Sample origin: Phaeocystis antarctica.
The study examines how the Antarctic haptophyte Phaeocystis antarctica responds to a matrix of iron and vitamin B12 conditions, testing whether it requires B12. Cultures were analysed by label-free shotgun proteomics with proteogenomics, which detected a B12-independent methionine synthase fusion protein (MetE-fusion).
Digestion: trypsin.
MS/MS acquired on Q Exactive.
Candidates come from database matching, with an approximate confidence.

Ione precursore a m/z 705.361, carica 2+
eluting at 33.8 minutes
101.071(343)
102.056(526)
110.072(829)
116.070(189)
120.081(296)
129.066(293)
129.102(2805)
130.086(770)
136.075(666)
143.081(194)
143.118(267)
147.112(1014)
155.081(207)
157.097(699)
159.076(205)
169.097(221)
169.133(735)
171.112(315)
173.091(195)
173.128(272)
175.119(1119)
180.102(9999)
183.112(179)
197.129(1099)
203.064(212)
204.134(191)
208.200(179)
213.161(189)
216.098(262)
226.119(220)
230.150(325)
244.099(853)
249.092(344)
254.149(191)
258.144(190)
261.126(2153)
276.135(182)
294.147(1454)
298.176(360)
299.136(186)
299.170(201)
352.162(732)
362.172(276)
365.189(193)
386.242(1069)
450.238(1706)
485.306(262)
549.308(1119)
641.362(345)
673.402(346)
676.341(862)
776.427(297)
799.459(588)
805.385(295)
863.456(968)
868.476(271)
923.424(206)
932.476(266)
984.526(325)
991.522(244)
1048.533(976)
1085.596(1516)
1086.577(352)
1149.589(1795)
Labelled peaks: 147.112 -> y(1) | 294.147 -> y(2) | 450.238 -> y(4) | 549.308 -> y(5) | 776.427 -> y(8) | 863.456 -> y(9) | 991.522 -> y(11) | 1048.533 -> y(12) | 1149.589 -> y(13) | 261.126 -> b(2) | 362.172 -> b(3) | 129.102 -> y(1)-18 | 130.086 -> y(1)-17 | 230.150 -> y(2)-64 | 276.135 -> y(2)-18 | 485.306 -> y(5)-64 | 799.459 -> y(9)-64 | 1085.596 -> y(13)-64 | 197.129 -> b(2)-64 | 298.176 -> b(3)-64 | 216.098 -> internal TGG
ID: LM(ox)TGGASGGIVGVM(ox)K (99%)
Mods: oxidation on M2 and oxidation on M14 | Molecular formula: C58H104N16O20S2 | Calculated monoisotopic mass: 1408.7054 Da | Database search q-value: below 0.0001 | From protein: Mitochondrial carrier protein (PANT1444_LOCUS5115, A0A7S0E9M4) | Organism: Phaeocystis antarctica | Order not fixed by the main ion series: L1-M2, G5-A6, G8-I10, G12-V13